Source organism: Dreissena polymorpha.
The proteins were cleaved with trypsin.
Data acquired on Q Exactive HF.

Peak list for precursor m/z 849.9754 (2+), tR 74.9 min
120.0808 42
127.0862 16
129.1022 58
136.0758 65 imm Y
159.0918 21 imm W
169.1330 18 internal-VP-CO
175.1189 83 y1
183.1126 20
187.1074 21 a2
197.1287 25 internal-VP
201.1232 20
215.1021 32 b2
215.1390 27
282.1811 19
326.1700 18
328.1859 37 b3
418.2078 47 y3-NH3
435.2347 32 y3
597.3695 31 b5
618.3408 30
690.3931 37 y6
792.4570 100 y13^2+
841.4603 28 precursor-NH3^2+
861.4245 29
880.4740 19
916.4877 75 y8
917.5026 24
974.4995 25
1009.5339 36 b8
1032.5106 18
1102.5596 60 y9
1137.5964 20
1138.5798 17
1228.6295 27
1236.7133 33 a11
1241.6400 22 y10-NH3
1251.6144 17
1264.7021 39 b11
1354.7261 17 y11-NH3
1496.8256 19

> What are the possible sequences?
DVILRWPEGVVPYR
Reliability: 90%

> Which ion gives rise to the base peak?
What appears at m/z 792.4570 is y13^2+, namely the last 13 residues (VILRWPEGVVPYR), charge 2+.

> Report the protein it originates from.
Metalloendopeptidase (DPMN_132826, A0A9D4FVU7), residues 126 to 139.

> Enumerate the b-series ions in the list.
b2, b3, b5, b8 and b11.